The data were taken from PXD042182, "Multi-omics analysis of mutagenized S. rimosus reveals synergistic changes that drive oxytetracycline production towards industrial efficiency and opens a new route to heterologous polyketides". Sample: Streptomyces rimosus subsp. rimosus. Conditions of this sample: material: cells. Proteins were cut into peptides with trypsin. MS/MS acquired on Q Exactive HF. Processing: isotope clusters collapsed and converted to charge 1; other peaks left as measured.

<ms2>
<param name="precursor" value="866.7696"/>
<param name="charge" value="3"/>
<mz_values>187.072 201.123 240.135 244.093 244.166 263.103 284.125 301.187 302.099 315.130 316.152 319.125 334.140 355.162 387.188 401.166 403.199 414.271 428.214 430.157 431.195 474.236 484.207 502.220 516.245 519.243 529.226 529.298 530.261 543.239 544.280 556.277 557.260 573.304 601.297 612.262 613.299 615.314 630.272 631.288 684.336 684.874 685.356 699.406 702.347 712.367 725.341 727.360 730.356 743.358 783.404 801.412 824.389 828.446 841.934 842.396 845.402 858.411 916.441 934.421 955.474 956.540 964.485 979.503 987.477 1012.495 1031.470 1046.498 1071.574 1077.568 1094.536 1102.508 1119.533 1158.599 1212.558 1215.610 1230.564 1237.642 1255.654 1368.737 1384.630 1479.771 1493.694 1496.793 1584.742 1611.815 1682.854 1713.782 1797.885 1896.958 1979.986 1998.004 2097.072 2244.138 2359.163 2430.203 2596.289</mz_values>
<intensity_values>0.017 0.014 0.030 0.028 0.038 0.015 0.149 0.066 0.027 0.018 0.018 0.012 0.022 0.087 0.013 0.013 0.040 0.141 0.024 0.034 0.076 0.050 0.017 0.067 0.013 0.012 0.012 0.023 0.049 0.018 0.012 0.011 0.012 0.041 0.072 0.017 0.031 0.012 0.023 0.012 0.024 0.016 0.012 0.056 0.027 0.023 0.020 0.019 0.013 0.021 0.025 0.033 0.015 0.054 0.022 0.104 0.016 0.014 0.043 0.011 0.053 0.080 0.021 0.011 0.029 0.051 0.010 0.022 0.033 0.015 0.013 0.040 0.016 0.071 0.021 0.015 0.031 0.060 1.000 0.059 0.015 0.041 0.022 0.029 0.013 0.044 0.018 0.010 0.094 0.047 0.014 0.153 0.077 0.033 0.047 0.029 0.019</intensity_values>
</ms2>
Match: APADFVTVDADQIPSDKEGLDIGPK (99%)
PTMs: none
Chemical formula: C114H180N28O41
Theoretical neutral mass: 2597.2861 Da
From protein: Phosphoglycerate kinase (pgk, A0ABY3ZB14)
Protein positions: 284-308
Interpreted peaks:
1255.654: y12
1998.004: y19
284.125: int(PAD)
414.271: y4
1797.885: y17
355.162: b4
956.540: y9
2097.072: y20
431.195: int(PADF)
601.297: b6
1158.599: y11
301.187: y3
1237.642: y12-H2O
1368.737: y13
699.406: y7
828.446: y8
530.261: int(PADFV)
1896.958: y18
2359.163: y22
1611.815: y15
916.441: b9
573.304: a6
1479.771: y14-NH3
1102.508: b11
244.166: y2
430.157: int(DADQ)
801.412: b8
1071.574: y10
2244.138: y21
1230.564: b12
240.135: b3
2430.203: y23
1496.793: y14
987.477: b10
244.093: int(DQ)
302.099: int(DAD)
702.347: b7
783.404: b8-H2O
684.336: b7-H2O
428.214: int(ADQI)
529.298: y5
841.934: y16^2+
334.140: int(ADF)
1212.558: b12-H2O
1682.854: y16
316.152: int(TVD)
315.130: int(ADQ)
187.072: int(AD)
684.874: y13^2+
1215.610: y23^2+
263.103: int(DF)
201.123: int(VT)
1979.986: y19-H2O
401.166: int(VDAD)
387.188: int(TVDA)
557.260: int(PSDKE)